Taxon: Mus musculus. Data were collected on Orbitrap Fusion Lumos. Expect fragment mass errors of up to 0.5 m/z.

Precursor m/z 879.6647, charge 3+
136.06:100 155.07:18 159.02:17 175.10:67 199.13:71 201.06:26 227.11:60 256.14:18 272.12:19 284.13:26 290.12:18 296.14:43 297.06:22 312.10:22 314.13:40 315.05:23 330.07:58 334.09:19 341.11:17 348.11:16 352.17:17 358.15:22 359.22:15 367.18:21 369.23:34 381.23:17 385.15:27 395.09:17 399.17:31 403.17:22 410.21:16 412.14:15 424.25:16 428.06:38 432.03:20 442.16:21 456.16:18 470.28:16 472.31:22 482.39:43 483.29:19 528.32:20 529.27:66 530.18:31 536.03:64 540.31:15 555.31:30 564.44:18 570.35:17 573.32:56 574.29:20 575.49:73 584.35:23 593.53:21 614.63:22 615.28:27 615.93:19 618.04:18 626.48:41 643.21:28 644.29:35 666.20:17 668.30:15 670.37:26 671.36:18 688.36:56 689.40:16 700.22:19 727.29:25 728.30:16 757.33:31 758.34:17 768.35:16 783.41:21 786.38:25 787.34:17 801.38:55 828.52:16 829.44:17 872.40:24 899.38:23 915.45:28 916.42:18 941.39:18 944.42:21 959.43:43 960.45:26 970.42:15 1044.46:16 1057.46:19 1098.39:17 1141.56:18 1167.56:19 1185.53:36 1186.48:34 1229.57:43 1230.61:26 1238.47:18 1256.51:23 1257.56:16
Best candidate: TGPGEDEDGEDT(+79.97)APESALDTS(+79.97)LDR
Estimated confidence: 80%
Competing matches: TGPGEDEDGEDT(+79.97)APESALDT(+79.97)SLDR (5%); T(+79.97)GPGEDEDGEDTAPESALDTS(+79.97)LDR (5%)
Source protein: Inverted formin-2 (Inf2, Q0GNC1) | Protein positions: 1192-1215 | Taxon: Mus musculus | Observed mass: 2635.972 Da
Assignments (top candidate): b2 at 159.02, y1 at 175.10, b3 at 256.14, y2-H2O at 272.12, y2 at 290.12, y3 at 403.17, b5-H2O at 424.25, b5 at 442.16, y4-H3PO4 at 472.31, y9^2 or a6 at 529.27, y4 at 570.35, y5-H3PO4 at 573.32, y5-H3PO4 iso1 at 574.29, y6-H3PO4 at 688.36, y6-H3PO4 iso1 at 689.40, y13^2 or y6-H2O at 768.35, y6 at 786.38, b8 or y7-H3PO4 at 801.38, y8-H3PO4 at 872.40, y7 at 899.38, y9-H3PO4 at 959.43, y9-H3PO4 iso1 at 960.45, y8 at 970.42, y9 at 1057.46, y19^2 at 1098.39, y11-H3PO4 at 1185.53, b13-H3PO4 or y12-H3PO4 at 1256.51